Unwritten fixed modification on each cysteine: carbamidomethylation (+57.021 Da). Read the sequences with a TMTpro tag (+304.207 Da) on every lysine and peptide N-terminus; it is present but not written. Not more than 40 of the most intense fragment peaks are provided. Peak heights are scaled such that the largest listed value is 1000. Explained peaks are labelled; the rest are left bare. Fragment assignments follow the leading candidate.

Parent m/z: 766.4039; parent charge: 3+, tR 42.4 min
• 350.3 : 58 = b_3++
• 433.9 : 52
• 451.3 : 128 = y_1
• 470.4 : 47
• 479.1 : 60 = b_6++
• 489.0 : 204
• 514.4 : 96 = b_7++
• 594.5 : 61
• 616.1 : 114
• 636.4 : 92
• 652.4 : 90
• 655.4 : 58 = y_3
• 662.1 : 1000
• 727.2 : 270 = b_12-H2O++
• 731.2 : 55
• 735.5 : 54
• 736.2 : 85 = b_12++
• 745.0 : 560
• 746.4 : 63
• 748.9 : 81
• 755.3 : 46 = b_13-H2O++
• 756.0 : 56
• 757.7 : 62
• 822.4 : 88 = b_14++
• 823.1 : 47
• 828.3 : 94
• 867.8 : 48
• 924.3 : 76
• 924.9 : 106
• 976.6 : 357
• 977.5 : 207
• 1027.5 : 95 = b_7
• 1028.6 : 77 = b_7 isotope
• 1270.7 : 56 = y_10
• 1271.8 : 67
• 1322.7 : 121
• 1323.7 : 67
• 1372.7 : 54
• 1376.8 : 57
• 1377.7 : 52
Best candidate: T[Formyl]HQVSAAPTSSAGDGFK [0.20]; or THQVS[Formyl]AAPTSSAGDGFK [0.05]

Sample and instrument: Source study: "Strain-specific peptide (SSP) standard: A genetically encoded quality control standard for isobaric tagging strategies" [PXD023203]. Sample origin: Mus musculus. Recorded for this sample: material: liver; mixed channels: liver from 8 mouse strains (129S1/SvImJ, A/J, C57BL/6J, CAST/EiJ, NOD/ShiLtJ, NZO/HlLtJ, PWK/PhJ, WSB/EiJ). Digest: trypsin. Setup: Orbitrap Eclipse, CID. Fragment m/z values are accurate only to about 0.5.